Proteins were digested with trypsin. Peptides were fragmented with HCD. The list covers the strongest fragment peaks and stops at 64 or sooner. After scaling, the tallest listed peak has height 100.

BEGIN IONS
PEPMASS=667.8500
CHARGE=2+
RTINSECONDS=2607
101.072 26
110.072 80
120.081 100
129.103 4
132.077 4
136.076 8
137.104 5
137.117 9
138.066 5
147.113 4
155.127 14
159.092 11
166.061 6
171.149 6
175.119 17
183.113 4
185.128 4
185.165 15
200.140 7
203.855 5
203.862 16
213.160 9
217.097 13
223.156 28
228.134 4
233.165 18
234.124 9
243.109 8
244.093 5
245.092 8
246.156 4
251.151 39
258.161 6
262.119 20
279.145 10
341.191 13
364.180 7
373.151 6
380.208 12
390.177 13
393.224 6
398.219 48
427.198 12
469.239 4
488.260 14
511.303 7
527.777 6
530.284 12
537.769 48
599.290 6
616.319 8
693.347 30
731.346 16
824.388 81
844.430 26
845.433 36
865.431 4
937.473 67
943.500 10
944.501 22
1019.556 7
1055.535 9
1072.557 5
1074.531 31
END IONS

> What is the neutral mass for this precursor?
Using (m/z − 1.00728) × 2, the mass is 1333.685 Da.

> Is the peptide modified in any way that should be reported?
No, nothing to report.

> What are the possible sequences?
* FIHLMYHFAR: good

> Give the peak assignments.
175.119 is y(1) +R | 246.156 is y(2) +A | 393.224 is y(3) +F | 530.284 is y(4) +H | 693.347 is y(5) +Y | 824.388 is y(6) +M | 937.473 is y(7) +L | 469.239 is y(7) 2+ | 1074.531 is y(8) +H | 537.769 is y(8) 2+ | 398.219 is b(3) +FIH | 511.303 is b(4) +L | 380.208 is b(3)-H2O | 233.165 is a(2) | 223.156 is int(IH-CO) | 251.151 is int(IH) | 110.072 is imm. H | 120.081 is imm. F | 136.076 is imm. Y

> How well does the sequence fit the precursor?
The error is +7.5 ppm relative to the theoretical m/z of 667.8450.

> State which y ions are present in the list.
y1, y2, y3, y4, y5, y6, y7 and y8.

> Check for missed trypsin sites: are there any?
There are none.

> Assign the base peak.
Peak at m/z 120.081, assigned imm. F: the immonium ion of phenylalanine.